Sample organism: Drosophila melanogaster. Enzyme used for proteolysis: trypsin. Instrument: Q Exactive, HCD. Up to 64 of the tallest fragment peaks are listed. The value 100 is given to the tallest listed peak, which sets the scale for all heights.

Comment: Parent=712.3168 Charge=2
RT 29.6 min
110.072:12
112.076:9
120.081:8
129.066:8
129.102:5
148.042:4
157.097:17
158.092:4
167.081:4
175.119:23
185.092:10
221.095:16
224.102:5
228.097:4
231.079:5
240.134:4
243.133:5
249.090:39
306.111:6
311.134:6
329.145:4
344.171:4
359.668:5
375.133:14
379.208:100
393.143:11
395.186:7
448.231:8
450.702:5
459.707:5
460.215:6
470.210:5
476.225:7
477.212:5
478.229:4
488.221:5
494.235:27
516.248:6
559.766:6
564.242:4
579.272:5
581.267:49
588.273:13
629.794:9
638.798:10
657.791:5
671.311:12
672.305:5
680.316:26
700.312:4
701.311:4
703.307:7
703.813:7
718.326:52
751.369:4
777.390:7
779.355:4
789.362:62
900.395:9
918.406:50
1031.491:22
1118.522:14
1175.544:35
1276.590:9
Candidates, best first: {"M(ox)TGSLEAHSN(deam)GFR": 0.99}
Modified residues: oxidation on M1 and deamidation on N10; Chemical formula: C58H90N18O22S; Calculated monoisotopic mass: 1422.6198 Da; Precursor mass error: -0.5 ppm; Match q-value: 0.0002; Source protein: FACT complex subunit spt16 (dre4, Q8IRG6); Protein positions: 682-694; Residues whose order the peaks leave open: G11-F12
Fragment matches:
- 379.208: y3
- 789.362: y7
- 718.326: y6
- 918.406: y8
- 581.267: y5
- 249.090: b2
- 1175.544: y11
- 494.235: y4
- 680.316: p-CH4SO 2+
- 175.119: y1
- 1031.491: y9
- 221.095: a2
- 1118.522: y10
- 375.133: b4-H2O
- 588.273: y11 2+
- 110.072: imm. H
- 393.143: b4
- 185.092: b2-CH4SO
- 638.798: y12 2+
- 900.395: y8-H2O
- 629.794: y12-H2O 2+
- 1276.590: y12
- 120.081: imm. F
- 703.813: p-H2O 2+ M+1
- 703.307: p-H2O 2+
- 395.186: y7 2+
- 476.225: y4-H2O
- 559.766: y10 2+
- 306.111: b3
- 516.248: y9 2+
- 488.221: b5-H2O
- 579.272: y11-H2O 2+
- 231.079: b2-H2O
- 477.212: y4-NH3
- 243.133: internal LE
- 450.702: y8-H2O 2+
- 359.668: y6 2+
- 459.707: y8 2+
- 700.312: y6-H2O
- 564.242: y5-NH3
- 158.092: y1-NH3
- 329.145: b4-CH4SO